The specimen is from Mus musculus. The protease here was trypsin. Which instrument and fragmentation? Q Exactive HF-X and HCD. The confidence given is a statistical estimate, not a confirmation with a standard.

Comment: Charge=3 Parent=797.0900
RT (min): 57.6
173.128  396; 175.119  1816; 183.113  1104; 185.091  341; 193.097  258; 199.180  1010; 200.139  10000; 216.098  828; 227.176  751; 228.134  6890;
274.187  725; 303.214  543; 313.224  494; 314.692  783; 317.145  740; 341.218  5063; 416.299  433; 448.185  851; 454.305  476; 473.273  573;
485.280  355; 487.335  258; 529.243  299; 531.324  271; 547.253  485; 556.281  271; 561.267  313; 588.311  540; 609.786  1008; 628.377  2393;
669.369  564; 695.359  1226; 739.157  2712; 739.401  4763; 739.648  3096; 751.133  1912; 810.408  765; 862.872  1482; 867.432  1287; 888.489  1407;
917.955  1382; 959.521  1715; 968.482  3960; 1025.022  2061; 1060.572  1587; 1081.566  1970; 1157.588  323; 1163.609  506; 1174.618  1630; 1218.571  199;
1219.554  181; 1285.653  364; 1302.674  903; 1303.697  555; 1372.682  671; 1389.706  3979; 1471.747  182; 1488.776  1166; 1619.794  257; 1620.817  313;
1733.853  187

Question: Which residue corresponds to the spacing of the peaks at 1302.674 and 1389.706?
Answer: The two peaks differ by 87.032; this matches serine (S), residue mass 87.032.

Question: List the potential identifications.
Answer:
  NILITTNMVSQNTAESANALKR: confident

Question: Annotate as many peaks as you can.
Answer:
175.119: y1
303.214: y2
416.299: y3
487.335: y4
888.489: y8
959.521: y9
1060.572: y10
1174.618: y11
1302.674: y12
1389.706: y13
695.359: y13++
1488.776: y14
810.408: y15++
1733.853: y16
867.432: y16++
917.955: y17++
968.482: y18++
1025.022: y19++
1081.566: y20++
228.134: b2
341.218: b3
454.305: b4
1157.588: y11-NH3
1285.653: y12-NH3
1372.682: y13-NH3
1471.747: y14-NH3
200.139: a2
313.224: a3
199.180: internal IL-CO
216.098: internal TN
227.176: internal IL
317.145: internal TTN
448.185: internal TTNM

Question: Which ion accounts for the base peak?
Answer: The ion at m/z 200.139 is a2, corresponding to the first 2 residues (NI), charge 1+, minus CO.

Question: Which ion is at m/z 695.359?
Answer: Identity of m/z 695.359: y13++ - the last 13 residues (SQNTAESANALKR), charge 2+.

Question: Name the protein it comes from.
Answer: Transcription initiation factor TFIID subunit 9 (Taf9, Q8VI33), residues 223 to 244.